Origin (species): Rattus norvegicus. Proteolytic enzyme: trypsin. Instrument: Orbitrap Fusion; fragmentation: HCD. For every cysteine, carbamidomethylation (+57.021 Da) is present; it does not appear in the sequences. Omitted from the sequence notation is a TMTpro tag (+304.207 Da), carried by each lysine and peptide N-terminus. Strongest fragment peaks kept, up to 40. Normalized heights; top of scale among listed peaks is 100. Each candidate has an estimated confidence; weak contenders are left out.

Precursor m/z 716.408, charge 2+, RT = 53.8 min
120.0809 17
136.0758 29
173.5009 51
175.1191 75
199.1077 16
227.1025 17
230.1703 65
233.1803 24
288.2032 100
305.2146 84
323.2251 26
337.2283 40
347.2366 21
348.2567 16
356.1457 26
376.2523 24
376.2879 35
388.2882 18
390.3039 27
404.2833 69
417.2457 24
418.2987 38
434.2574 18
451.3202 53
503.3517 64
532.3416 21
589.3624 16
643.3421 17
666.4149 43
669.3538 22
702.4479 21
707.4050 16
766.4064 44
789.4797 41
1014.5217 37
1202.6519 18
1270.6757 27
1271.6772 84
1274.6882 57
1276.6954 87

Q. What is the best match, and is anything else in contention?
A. INGLSPEEIR, firm, 99%

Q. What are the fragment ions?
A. 175.12 is y1, 288.20 is y2, 417.25 is y3, 643.34 is y5, 1014.52 is y9, 418.30 is b1, 532.34 is b2, 589.36 is b3, 702.45 is b4, 789.48 is b5, 390.30 is a1, 707.41 is precursor-H2O++, 356.15 is int PEE, 305.21 is cleaved tag